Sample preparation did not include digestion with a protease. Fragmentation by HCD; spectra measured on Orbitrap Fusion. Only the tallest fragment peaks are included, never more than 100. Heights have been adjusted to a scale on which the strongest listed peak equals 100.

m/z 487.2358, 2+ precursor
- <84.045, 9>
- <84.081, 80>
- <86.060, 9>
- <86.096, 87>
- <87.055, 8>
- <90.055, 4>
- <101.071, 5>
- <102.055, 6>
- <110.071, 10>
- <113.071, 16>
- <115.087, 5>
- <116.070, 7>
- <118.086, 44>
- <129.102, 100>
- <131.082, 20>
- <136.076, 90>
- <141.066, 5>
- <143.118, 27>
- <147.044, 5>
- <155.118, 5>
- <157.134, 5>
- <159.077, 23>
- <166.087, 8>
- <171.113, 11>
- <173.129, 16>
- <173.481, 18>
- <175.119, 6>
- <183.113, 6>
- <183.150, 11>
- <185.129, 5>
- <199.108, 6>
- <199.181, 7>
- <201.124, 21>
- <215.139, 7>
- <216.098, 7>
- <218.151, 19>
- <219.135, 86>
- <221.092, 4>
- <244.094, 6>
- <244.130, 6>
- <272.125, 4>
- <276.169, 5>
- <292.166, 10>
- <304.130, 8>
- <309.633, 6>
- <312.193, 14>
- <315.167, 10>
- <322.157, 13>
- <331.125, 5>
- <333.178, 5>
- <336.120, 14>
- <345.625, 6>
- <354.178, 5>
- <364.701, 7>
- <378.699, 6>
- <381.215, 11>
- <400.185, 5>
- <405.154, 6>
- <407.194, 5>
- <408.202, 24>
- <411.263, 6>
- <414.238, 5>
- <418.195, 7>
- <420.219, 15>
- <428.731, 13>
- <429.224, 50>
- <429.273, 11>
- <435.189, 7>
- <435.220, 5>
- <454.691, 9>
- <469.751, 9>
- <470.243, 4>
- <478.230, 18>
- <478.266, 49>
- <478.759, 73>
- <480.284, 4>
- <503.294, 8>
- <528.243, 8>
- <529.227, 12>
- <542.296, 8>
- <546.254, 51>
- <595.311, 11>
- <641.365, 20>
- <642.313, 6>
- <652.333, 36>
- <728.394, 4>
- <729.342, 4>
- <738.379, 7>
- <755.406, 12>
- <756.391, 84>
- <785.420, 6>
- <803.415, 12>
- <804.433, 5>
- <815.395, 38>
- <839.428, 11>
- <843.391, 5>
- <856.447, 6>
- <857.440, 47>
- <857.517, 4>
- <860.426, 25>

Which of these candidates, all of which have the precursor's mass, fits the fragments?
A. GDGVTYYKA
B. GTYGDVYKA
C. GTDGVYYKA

Choose B, GTYGDVYKA. Matched b and y ions per candidate: 3 for A, 9 for B and 7 for C.

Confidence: confident, 99%
Explained peaks: 84.081 imm(K-17); 90.055 y1; 131.082 a2; 136.076 imm(Y); 141.066 b2-18; 159.077 b2; 201.124 y2-17; 218.151 y2; 304.130 b3-18; 381.215 y3; 408.202 y7(2+); 478.230 prec-18(2+); 480.284 y4; 595.311 y5; 652.333 y6; 815.395 y7
Probably co-isolated: GLKDQVNTV (2+, m/z 487.27): 118.086 y1; 171.113 b2; 219.135 y2; 333.178 y3; 414.238 b4; 542.296 b5; 641.365 b6; 755.406 b7